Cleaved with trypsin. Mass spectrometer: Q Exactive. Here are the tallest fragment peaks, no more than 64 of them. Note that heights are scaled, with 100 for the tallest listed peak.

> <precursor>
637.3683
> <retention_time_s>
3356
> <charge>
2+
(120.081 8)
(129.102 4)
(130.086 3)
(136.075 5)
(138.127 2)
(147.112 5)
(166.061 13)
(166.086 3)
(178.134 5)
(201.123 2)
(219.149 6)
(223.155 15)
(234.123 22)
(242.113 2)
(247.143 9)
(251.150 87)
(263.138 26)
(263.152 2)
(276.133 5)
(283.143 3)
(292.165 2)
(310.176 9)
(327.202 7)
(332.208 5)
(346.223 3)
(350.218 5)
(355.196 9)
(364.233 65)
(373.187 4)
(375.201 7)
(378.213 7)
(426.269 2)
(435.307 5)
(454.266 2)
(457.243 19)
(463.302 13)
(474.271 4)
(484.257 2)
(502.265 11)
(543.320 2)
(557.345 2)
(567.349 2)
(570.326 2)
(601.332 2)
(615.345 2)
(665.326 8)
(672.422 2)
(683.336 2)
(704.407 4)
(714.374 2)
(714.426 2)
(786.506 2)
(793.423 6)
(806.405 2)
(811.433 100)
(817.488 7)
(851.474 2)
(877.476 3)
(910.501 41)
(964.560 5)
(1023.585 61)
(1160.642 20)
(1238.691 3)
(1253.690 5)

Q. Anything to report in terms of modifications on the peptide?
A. No, there is none to report.

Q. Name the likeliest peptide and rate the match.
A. LHLVPSGIFYK
Confidence in the match: near certain, 99%

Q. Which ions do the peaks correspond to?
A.
120.081  immonium F
129.102  y1-18
130.086  y1-17
136.075  immonium Y
147.112  y1
223.155  a2
242.113  int PSG
251.150  b2
292.165  y2-18
310.176  y2
346.223  b3-18
350.218  int HLV
355.196  int PSGI
364.233  b3
435.307  a4
457.243  y3
463.302  b4
502.265  int PSGIF
570.326  y4
665.326  int PSGIFY
704.407  b7
714.374  y6
793.423  y7-18
811.433  y7
817.488  b8
910.501  y8
964.560  b9
1023.585  y9
1160.642  y10

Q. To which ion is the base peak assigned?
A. m/z 811.433 is identified as y7, representing the last 7 residues (PSGIFYK), charge 1+.

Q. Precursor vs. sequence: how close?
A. A theoretical m/z of 637.3688 puts the error at -0.8 ppm.

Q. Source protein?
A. Adenylosuccinate synthetase (purA, P65884), residues 52 to 62.